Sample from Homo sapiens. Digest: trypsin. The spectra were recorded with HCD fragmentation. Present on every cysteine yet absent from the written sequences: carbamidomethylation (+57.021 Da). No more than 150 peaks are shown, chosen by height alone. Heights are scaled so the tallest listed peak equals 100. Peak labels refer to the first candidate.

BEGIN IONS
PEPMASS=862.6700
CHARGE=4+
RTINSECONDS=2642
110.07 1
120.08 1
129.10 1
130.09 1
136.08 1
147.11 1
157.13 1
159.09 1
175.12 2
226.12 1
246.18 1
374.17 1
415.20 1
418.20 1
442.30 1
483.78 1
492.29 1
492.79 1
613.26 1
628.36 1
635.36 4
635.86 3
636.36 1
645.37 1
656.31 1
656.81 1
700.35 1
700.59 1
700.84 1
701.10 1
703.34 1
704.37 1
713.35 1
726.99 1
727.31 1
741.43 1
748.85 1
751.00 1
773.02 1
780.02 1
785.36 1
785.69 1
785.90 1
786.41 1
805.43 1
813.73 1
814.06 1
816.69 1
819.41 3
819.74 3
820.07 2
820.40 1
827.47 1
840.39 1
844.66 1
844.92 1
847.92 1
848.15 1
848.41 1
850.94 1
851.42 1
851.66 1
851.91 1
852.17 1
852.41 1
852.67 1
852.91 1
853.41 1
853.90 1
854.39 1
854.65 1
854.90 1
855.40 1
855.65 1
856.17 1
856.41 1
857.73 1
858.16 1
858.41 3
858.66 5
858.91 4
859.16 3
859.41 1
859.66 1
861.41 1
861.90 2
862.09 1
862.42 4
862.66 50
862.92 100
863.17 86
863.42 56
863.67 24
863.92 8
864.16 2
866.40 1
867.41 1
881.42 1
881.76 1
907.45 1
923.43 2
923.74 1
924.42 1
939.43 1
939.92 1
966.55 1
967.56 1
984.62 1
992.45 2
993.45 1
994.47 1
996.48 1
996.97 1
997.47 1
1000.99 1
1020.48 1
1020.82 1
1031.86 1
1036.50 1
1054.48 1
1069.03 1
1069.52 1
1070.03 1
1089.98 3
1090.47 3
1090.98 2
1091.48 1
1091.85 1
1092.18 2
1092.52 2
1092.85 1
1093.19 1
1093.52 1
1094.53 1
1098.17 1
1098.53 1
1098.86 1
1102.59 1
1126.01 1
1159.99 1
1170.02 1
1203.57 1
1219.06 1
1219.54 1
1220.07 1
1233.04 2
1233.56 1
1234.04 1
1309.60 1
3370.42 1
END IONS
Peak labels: 175.12 y1; 645.37 y5; 492.29 y8^2; 635.36 y11^2; 785.90 y13^2; 907.45 y15^2; 1069.03 y17^2; 819.41 y19^3; 881.42 y21^3; 374.17 b3; 992.45 b8; 656.31 b10^2; 939.43 b14^2; 1089.98 b16^2; 726.99 b16^3; 1233.04 b19^2; 1091.85 b26^3; 628.36 y5-NH3; 741.43 y6-NH3; 966.55 y8-NH3; 483.78 y8-NH3^2; 866.40 b13-NH3^2; 1159.99 b18-H2O^2; 858.16 precursor-H2O^4; 858.41 precursor-NH3^4; 862.66 precursor^4; 226.12 QP internal; 110.07 immonium H; 120.08 immonium F; 136.08 immonium Y; 159.09 immonium W; 492.79 y8^2 isotope; 635.86 y11^2 isotope; 636.36 y11^2 2nd isotope; 656.81 b10^2 isotope; 786.41 y13^2 isotope; 819.74 y19^3 isotope; 820.07 y19^3 2nd isotope; 820.40 y19^3 3rd isotope; 858.66 precursor-NH3^4 isotope; 858.91 precursor-NH3^4 2nd isotope; 859.16 precursor-NH3^4 3rd isotope; 862.92 precursor^4 isotope; 863.17 precursor^4 2nd isotope; 863.42 precursor^4 3rd isotope; 881.76 y21^3 isotope; 967.56 y8-NH3 isotope; 993.45 b8 isotope; 1090.47 b16^2 isotope; 1090.98 b16^2 2nd isotope; 1091.48 b16^2 3rd isotope; 1092.18 b26^3 isotope; 1092.52 b26^3 2nd isotope; 1092.85 b26^3 3rd isotope
Proposed sequence: (pyro)-QYVFERGEYRHWNEWDASQPQLQSVRR
How sure: fairly high, 90%
Theoretical neutral mass: 3446.6293 Da | Error: +6.3 ppm | Explained intensity: 82% | Source protein: Beta-crystallin B3 (CRYBB3, P26998) | Residues whose order the peaks leave open: Q1-V3, F4-R6, G7-E8, Y9-R10, H11-W12, N13-E14, W15-D16, A17-Q19, P20-L22, Q23-R26